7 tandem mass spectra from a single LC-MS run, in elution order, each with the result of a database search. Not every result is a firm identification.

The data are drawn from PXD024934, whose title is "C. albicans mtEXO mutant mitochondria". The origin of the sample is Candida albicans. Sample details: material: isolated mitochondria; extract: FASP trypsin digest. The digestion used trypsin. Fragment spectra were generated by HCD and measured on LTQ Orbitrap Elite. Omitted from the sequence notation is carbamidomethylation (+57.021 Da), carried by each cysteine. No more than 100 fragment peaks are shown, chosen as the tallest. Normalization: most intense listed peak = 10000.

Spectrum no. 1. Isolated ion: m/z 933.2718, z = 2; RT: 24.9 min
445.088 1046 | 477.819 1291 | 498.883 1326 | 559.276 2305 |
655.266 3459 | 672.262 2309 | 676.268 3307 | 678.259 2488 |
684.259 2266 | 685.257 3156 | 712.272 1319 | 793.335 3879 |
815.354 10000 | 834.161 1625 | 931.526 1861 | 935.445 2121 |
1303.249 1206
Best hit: no peptide assigned

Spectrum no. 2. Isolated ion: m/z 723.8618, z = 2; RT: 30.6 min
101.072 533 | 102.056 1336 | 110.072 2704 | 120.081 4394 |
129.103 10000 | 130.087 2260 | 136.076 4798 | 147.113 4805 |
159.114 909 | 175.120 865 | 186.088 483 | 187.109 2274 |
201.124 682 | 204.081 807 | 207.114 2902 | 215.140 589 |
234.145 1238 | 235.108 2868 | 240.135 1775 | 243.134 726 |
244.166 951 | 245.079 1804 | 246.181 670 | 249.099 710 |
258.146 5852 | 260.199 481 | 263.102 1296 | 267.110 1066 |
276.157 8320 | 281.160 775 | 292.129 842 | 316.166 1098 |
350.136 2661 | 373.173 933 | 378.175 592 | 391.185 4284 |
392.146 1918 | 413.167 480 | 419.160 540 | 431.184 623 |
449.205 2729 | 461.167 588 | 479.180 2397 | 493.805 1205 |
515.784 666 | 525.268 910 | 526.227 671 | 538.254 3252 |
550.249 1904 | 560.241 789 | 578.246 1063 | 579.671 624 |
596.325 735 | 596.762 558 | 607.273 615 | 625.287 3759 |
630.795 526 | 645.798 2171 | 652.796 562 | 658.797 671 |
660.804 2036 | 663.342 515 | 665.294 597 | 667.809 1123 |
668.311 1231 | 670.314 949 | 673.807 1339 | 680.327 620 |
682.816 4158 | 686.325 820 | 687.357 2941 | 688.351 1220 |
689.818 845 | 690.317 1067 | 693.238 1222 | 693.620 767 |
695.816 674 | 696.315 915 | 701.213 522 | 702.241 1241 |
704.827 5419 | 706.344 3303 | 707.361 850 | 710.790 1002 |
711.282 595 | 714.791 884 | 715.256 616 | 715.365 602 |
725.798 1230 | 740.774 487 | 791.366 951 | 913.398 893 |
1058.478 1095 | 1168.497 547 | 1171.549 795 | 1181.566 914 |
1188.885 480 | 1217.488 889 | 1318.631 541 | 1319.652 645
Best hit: KANNDIESGEIEK (0.70)
Fragment ions: E immonium 102.056, y1-H2O 129.103, y1-NH3 130.087, y1 147.113, y2-H2O 258.146, y2 276.157, b5-NH3 526.227, y7 791.366, b10 1058.478, b11 1171.549, y12 1318.631

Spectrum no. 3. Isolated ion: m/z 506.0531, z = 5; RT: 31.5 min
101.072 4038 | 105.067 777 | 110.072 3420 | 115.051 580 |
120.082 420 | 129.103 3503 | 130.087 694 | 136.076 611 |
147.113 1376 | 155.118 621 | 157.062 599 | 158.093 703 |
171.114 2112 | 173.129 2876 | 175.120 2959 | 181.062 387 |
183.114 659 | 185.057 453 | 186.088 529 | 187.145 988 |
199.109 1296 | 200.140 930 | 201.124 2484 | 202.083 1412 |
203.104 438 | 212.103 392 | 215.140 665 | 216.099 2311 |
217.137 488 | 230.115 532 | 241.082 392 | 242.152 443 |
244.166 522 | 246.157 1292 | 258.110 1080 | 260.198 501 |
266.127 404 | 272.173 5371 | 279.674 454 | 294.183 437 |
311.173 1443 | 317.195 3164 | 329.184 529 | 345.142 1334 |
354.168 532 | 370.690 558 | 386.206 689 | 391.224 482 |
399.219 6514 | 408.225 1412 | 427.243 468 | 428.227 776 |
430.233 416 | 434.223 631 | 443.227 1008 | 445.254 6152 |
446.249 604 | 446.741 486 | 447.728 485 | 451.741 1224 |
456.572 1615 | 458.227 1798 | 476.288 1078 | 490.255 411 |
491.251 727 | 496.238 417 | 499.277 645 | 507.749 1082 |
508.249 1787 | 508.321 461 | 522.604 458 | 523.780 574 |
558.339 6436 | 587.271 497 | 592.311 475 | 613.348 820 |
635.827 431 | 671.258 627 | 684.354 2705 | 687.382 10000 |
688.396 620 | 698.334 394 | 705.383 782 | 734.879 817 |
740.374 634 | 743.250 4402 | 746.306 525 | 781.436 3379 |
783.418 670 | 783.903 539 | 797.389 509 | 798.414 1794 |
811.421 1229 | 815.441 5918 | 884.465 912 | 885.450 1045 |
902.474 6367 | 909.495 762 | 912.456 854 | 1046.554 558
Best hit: no confident match

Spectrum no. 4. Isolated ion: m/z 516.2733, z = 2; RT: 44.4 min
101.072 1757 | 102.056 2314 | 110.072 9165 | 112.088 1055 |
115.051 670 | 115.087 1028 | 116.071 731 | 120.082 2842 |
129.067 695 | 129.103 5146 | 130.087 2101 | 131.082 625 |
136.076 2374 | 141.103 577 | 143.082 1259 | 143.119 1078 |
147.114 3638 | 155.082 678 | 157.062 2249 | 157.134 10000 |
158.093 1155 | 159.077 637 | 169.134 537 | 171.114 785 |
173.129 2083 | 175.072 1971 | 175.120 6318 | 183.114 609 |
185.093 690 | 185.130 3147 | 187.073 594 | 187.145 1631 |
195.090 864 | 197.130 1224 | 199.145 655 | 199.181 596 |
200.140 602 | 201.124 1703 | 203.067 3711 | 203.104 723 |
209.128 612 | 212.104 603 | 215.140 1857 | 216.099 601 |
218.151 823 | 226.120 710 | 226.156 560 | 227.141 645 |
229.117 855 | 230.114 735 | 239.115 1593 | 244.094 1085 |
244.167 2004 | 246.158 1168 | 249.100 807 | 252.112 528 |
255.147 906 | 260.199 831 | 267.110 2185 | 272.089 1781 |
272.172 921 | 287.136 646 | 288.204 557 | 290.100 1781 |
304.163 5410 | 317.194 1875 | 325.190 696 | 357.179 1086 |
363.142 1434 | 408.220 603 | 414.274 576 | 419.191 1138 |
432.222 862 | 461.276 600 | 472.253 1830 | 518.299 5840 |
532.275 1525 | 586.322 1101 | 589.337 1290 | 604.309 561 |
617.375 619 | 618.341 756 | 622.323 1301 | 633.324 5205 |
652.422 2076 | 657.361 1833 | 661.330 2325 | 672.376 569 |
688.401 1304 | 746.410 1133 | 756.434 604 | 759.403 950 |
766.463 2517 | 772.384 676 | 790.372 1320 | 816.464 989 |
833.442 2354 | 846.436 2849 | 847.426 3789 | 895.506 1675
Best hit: AIDDGVNSIK (0.60)
Fragment ions: y1-H2O 129.103, y1-NH3 130.087, y1 147.114, a2 157.134, b2 185.130, y2 260.199, y4 461.276, y8 847.426
Probable second peptide in the scan: ALSSSLPEAR, 2+, precursor 515.78. Ions: y1 175.120, y2 246.158, y4 472.253, y6 672.376, y7 759.403, y8 846.436

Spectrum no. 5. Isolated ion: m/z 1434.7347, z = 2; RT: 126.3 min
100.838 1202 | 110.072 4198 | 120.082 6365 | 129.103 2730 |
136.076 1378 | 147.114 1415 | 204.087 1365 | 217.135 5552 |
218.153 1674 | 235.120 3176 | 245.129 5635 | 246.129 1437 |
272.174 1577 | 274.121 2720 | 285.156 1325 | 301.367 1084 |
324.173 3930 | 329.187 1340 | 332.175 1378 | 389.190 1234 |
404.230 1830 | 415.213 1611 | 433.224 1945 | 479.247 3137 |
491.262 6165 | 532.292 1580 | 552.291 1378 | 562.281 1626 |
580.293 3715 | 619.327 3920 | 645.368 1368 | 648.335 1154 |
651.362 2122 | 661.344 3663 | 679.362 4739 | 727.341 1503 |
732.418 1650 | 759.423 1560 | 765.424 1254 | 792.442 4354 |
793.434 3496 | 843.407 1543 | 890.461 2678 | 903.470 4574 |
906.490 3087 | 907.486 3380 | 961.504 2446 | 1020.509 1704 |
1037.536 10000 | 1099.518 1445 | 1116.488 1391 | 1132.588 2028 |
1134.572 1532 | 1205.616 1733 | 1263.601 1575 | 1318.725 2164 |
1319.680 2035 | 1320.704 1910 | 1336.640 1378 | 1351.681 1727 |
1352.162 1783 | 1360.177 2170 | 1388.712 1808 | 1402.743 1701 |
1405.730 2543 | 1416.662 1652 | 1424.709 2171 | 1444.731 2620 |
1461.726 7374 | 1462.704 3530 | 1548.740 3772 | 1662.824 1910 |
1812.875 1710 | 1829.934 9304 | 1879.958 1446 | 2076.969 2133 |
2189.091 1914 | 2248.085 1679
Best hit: unidentified

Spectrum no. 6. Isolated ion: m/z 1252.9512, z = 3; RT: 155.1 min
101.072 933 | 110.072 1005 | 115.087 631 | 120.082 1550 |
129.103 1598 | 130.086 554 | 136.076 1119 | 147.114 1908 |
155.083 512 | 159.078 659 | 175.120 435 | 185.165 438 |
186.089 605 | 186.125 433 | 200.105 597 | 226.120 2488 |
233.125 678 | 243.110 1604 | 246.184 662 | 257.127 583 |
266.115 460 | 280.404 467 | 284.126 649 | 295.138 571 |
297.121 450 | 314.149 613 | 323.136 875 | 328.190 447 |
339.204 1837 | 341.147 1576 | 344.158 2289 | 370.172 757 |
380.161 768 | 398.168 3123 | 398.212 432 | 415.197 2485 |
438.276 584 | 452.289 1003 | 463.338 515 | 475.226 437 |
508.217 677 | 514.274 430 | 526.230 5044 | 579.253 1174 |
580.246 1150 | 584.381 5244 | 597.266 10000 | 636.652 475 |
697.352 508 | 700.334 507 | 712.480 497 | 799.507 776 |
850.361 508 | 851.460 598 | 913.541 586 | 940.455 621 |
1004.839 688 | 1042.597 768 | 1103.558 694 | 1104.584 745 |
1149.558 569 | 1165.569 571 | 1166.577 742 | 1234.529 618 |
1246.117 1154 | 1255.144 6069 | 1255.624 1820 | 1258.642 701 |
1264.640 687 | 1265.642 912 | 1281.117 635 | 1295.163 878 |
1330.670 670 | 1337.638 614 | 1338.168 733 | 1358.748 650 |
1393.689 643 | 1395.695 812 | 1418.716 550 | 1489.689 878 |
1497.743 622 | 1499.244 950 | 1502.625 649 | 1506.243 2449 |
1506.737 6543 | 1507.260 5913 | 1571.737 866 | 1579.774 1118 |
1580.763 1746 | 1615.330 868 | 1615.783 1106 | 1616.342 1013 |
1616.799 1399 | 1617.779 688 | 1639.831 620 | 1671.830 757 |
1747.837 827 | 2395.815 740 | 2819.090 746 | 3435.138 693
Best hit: no peptide assigned

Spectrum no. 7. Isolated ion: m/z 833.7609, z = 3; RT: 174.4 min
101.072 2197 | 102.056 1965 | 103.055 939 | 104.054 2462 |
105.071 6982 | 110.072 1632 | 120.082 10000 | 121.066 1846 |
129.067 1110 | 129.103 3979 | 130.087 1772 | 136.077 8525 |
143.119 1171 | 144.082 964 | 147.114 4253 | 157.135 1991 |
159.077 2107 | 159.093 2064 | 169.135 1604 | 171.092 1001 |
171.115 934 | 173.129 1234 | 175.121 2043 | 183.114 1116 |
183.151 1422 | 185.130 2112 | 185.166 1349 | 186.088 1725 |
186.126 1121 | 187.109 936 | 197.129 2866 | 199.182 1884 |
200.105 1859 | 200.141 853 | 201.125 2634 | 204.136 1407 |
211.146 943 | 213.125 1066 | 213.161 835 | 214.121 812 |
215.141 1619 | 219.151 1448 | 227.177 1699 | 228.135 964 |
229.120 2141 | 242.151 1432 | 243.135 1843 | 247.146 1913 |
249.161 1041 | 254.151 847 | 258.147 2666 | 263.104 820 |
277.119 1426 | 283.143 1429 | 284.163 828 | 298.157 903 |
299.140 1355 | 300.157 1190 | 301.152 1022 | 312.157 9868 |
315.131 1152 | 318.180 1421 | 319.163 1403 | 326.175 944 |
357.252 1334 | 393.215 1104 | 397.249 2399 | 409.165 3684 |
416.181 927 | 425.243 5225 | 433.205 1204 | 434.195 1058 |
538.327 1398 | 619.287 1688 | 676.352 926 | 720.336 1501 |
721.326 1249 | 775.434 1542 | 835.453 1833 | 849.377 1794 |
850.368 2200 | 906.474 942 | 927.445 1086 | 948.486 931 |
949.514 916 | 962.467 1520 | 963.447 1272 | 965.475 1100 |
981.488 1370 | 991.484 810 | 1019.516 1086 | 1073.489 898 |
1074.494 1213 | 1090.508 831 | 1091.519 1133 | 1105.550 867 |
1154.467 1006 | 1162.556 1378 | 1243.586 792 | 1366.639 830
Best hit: unknown